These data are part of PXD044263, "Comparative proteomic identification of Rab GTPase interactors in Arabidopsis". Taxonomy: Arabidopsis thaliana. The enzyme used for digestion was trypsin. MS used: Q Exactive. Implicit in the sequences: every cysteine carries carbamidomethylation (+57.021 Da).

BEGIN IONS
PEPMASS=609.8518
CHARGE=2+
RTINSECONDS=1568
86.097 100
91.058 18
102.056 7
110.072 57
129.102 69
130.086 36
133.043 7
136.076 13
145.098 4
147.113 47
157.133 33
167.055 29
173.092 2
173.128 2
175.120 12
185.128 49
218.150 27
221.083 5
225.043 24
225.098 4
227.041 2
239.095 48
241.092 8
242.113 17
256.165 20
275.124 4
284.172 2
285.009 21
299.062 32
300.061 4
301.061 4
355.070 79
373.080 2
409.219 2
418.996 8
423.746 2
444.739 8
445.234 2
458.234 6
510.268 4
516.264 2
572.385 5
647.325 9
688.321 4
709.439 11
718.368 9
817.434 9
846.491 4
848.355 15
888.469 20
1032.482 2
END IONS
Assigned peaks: 147.113 -> y1 +K, 218.150 -> y2 +A, 572.385 -> y6, 709.439 -> y7 +H, 846.491 -> y8 +H, 423.746 -> y8(2+), 173.092 -> b2 +AT, 510.268 -> b5 +SIH, 647.325 -> b6 +H, 718.368 -> b7 +A, 817.434 -> b8 +V, 409.219 -> b8(2+), 888.469 -> b9 +A, 444.739 -> b9(2+), 129.102 -> y1-18, 130.086 -> y1-17, 242.113 -> b3-18, 145.098 -> a2, 275.124 -> internal HH, 86.097 -> imm L/I, 110.072 -> imm H
ID: ATSIHHAVALAK
Confidence: 99%
PTMs: none | Calculated monoisotopic mass: 1217.6881 Da | Precursor mass error: +0.8 ppm | Backbone bonds with an ion: 9 of 11 | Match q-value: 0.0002 | Measured neutral mass: 1217.689 Da | Order not shown by the fragments: A1-T2, S3-I4
Likely interfering peptide: IAALCTESHSK [z=2] - 185.128 -> b2, 256.165 -> b3, 458.234 -> y4, 688.321 -> y6, 848.355 -> y7, 1032.482 -> y9